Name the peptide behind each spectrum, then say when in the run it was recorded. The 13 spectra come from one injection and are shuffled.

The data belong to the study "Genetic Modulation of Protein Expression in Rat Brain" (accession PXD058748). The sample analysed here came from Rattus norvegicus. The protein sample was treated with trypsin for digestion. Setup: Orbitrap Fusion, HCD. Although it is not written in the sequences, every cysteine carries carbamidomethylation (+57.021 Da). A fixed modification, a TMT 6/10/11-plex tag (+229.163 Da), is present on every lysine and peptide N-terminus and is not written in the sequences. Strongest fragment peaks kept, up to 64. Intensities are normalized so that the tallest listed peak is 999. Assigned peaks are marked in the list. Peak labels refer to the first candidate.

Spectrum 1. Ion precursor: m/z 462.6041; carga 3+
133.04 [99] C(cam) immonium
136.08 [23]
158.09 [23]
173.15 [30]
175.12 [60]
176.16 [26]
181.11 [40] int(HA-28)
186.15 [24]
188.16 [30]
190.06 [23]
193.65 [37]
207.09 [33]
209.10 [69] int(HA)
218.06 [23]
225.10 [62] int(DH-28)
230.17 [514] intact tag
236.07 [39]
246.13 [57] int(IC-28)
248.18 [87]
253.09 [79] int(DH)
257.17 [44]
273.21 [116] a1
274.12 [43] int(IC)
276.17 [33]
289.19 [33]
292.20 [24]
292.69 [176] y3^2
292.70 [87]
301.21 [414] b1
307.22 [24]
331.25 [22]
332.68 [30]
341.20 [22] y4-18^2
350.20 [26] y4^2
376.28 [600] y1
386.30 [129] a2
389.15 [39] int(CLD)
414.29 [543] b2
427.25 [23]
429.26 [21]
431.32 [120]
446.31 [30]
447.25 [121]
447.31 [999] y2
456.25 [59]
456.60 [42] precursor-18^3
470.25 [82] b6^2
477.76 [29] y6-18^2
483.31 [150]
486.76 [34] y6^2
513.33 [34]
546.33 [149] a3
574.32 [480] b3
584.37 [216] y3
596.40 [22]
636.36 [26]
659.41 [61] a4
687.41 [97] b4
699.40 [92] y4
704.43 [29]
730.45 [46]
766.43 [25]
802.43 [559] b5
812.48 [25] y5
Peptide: AICLDHAK
How sure: confident
Eluted at 21.3 min

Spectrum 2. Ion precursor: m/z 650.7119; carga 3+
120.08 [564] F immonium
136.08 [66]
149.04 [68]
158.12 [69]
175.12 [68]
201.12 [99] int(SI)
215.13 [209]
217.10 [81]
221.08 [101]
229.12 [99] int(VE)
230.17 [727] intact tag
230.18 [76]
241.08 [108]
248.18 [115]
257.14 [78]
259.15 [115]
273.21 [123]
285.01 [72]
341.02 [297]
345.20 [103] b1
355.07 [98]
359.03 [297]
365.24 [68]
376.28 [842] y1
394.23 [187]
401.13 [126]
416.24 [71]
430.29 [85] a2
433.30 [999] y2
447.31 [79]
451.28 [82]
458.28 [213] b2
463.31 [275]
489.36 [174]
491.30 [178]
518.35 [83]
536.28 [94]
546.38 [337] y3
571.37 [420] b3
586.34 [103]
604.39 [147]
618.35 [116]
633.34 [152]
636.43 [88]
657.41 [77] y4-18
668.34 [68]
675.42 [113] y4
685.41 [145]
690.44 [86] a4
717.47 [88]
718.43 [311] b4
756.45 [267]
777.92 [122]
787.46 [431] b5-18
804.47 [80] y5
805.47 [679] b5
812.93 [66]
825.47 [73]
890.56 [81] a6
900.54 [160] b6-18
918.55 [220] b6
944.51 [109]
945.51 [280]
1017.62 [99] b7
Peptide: DLLFSIVEEELGK
How sure: confident
Eluted at 64.9 min

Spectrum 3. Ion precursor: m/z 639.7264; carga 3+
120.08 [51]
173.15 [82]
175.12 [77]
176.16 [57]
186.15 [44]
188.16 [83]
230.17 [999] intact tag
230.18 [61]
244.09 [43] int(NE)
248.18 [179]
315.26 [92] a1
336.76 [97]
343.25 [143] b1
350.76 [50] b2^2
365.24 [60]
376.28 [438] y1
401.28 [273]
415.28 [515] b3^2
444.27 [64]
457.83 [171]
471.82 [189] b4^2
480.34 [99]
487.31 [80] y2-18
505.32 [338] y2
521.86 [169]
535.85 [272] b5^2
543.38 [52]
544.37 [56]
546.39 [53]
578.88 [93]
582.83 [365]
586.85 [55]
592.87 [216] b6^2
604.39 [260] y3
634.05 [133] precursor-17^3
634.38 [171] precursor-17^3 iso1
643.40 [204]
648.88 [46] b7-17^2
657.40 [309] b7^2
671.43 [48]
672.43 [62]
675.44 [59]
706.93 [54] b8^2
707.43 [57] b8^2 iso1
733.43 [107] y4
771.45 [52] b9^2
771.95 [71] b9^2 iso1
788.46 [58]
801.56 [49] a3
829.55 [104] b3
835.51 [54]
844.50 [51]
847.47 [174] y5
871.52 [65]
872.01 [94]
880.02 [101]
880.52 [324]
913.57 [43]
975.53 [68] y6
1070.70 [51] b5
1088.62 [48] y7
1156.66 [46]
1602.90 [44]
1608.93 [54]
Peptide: LKELQNEVEK
How sure: confident
Eluted at 32.8 min

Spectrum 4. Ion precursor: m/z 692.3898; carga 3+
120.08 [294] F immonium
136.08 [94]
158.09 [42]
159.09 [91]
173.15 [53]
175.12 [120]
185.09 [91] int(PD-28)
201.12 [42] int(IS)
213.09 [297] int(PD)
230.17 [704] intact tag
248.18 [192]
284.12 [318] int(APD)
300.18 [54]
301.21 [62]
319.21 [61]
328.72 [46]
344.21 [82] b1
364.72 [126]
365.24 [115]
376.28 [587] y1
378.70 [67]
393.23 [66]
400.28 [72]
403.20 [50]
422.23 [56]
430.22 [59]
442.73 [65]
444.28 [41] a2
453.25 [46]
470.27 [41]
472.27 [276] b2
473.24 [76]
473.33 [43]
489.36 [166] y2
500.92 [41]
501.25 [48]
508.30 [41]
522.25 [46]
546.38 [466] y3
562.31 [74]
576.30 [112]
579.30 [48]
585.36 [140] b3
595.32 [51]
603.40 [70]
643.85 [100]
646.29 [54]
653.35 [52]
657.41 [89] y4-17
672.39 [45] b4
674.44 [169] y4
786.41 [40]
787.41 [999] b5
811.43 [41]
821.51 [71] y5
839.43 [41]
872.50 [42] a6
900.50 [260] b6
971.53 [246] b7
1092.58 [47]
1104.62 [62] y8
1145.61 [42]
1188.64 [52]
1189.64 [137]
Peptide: NQISDIAPDAFQGLK
How sure: confident
Eluted at 47.4 min

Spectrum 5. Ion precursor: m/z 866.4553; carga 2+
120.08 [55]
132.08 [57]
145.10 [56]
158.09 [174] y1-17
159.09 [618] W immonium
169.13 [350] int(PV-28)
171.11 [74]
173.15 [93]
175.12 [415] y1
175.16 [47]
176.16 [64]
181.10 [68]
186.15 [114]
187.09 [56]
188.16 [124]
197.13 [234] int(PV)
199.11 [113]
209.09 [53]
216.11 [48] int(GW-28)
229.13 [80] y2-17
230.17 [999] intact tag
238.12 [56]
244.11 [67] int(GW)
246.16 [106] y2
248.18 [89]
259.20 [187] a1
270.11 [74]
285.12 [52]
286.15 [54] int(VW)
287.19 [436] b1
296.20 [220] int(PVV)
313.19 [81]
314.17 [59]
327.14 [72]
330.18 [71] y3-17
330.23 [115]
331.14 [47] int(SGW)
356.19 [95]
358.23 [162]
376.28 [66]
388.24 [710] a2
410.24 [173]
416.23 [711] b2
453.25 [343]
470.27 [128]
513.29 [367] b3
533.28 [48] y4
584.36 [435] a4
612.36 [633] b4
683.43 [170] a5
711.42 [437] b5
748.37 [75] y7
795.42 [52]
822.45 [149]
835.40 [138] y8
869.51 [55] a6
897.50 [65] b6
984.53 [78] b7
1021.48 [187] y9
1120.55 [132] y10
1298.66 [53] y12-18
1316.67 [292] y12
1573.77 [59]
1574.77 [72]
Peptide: GEPVVWSASGWTAR
How sure: confident
Eluted at 41.1 min

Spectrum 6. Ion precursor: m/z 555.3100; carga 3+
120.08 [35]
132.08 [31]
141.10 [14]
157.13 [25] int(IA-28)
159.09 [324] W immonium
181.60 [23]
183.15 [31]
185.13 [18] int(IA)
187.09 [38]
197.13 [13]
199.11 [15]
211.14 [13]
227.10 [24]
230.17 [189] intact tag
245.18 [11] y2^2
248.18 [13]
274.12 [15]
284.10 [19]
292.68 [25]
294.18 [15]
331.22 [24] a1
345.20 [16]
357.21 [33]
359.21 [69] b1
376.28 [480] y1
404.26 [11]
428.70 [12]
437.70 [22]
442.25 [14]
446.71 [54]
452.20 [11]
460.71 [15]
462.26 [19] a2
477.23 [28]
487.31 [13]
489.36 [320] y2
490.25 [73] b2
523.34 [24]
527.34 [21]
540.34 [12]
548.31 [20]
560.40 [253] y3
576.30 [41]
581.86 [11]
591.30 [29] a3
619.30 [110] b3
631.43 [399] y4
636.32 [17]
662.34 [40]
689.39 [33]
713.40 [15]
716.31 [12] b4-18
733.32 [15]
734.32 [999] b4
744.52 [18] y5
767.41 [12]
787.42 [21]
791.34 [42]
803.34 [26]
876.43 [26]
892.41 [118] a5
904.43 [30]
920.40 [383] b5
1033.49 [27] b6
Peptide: EMEDWIAALK
How sure: confident
Eluted at 58.9 min

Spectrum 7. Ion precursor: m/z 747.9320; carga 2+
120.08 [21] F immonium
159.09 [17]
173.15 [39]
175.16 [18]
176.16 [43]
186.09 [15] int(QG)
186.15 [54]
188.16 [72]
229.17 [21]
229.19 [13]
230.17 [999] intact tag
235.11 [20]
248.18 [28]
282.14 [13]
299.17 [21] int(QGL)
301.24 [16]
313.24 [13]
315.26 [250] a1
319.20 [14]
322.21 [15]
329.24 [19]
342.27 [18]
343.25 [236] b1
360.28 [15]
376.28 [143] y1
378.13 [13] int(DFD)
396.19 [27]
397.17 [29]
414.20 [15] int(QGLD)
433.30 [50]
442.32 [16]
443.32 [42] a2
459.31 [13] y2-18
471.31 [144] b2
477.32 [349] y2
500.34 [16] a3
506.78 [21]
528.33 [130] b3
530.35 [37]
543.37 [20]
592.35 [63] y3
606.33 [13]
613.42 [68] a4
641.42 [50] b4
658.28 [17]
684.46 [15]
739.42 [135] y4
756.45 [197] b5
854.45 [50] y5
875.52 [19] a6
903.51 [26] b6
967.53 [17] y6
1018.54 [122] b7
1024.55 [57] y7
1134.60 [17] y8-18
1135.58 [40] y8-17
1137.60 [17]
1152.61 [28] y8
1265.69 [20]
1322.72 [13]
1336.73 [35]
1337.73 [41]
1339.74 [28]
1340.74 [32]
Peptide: IQGLDFDTK
How sure: confident
Eluted at 41.1 min

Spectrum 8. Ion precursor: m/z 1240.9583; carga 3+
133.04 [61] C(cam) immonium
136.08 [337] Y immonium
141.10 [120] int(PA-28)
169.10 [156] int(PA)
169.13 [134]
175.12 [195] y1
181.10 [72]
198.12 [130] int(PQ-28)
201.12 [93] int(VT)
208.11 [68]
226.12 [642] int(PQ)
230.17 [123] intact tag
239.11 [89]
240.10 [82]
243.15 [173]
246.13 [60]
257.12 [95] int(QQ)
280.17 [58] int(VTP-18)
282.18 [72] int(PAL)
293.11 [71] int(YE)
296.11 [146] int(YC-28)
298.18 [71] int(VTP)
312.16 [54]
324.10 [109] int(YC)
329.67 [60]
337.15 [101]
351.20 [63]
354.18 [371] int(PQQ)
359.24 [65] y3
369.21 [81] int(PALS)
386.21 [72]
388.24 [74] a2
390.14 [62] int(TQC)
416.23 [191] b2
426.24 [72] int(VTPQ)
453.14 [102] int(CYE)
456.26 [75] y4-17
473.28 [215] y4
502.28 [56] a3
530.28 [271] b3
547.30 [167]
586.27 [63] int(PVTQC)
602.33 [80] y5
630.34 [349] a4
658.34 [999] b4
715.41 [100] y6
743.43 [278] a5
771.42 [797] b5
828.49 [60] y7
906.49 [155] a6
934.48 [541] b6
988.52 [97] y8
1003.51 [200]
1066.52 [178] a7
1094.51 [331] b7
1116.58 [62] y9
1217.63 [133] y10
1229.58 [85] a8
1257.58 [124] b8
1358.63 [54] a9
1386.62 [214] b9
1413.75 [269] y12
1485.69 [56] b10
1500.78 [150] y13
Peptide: GENQLYCYEVTPQQPALSPVTQCILENALR
How sure: confident
Eluted at 62.1 min

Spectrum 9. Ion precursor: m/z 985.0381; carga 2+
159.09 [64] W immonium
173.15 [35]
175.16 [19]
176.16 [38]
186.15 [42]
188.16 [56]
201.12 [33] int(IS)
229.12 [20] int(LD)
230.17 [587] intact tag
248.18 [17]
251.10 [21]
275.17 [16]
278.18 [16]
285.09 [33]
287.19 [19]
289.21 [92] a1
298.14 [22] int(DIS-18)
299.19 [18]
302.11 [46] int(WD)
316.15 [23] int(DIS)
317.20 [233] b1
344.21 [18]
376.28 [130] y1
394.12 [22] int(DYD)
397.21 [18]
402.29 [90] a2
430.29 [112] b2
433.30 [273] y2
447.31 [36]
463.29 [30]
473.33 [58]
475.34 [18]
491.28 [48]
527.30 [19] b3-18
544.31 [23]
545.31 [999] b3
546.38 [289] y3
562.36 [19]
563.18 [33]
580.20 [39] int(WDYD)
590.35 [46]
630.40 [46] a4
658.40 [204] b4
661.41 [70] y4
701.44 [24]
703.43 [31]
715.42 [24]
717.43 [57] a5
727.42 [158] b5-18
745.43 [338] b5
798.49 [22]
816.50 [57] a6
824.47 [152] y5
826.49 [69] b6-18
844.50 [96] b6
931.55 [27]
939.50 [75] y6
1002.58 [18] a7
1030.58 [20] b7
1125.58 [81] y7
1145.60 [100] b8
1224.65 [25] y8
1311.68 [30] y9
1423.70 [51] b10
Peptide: SLDISVWDYDIGK
How sure: confident
Eluted at 56.0 min

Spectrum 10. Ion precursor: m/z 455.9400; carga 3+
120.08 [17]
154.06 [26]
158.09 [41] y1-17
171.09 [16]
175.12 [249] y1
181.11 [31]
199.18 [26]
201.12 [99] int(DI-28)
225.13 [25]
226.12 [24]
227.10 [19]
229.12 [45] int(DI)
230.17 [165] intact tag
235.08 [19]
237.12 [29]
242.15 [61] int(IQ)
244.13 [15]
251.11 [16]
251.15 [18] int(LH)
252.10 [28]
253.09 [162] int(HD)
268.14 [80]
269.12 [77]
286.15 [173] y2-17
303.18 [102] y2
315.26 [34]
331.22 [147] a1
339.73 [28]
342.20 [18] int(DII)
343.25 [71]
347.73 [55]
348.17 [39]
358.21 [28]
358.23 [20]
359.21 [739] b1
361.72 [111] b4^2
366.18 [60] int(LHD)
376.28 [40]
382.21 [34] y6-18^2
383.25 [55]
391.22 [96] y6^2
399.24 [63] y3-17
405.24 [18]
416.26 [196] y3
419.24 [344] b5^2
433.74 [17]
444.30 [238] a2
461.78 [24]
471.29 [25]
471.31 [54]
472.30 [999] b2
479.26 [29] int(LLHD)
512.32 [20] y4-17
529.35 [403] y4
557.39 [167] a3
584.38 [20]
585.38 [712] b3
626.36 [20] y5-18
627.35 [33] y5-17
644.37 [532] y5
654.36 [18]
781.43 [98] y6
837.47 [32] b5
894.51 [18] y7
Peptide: ELLHDIIQR
How sure: confident
Eluted at 35.1 min

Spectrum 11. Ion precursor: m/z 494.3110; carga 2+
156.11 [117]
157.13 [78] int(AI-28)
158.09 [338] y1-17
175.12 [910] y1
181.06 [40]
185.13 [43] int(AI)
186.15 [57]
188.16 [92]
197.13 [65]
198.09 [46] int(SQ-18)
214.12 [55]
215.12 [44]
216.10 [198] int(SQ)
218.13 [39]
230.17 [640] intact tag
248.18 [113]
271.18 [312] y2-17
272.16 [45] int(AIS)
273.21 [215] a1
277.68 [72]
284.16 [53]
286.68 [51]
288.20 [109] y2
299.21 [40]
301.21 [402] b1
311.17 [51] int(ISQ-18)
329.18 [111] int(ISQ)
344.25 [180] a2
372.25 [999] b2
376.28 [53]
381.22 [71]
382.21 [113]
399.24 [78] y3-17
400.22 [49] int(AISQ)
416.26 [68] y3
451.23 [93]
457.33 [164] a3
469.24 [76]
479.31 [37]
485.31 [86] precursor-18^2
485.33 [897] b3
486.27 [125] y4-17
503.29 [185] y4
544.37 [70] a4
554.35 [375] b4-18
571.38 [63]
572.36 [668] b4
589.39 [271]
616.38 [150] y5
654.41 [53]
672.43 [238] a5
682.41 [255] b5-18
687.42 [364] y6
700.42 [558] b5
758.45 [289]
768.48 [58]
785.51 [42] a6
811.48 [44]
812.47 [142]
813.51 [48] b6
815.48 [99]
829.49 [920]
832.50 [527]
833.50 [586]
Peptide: AAISQLR
How sure: confident
Eluted at 19.8 min

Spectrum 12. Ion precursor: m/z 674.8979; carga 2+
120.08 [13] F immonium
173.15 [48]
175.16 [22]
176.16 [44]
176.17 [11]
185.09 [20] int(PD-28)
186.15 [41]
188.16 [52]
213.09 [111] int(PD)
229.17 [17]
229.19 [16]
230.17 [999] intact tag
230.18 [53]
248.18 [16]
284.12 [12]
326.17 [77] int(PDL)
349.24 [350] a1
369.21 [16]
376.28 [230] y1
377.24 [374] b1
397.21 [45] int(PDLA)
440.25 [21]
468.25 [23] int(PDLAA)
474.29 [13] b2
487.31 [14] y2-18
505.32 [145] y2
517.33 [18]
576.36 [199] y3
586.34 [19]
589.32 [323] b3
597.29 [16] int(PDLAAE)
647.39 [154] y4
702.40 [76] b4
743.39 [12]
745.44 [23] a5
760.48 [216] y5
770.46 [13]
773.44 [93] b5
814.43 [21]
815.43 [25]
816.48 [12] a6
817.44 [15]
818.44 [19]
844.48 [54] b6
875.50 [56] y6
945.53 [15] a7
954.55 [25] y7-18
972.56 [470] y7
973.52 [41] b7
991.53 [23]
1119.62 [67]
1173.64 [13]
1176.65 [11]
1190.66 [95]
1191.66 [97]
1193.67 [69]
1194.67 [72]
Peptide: FPDLAAEK
How sure: confident
Eluted at 38.5 min

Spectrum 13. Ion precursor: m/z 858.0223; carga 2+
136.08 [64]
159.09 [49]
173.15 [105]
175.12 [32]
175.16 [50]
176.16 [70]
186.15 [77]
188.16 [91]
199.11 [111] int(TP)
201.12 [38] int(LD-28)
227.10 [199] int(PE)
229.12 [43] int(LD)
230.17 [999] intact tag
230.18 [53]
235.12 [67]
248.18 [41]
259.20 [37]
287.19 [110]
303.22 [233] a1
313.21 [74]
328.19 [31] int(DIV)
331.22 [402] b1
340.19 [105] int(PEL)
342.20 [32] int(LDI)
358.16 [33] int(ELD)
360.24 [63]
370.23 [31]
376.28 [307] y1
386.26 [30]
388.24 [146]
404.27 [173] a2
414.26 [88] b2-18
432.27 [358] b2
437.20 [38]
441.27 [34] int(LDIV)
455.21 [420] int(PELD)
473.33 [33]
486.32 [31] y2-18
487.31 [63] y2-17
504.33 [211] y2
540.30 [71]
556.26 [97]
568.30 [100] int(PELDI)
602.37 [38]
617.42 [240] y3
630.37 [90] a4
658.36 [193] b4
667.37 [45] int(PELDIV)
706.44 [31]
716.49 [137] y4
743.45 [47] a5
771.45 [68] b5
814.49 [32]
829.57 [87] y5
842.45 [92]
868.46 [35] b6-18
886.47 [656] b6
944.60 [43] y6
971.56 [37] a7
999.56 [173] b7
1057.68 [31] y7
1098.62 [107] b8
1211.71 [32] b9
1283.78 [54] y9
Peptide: TTPELDIVLQK
How sure: confident
Eluted at 45.8 min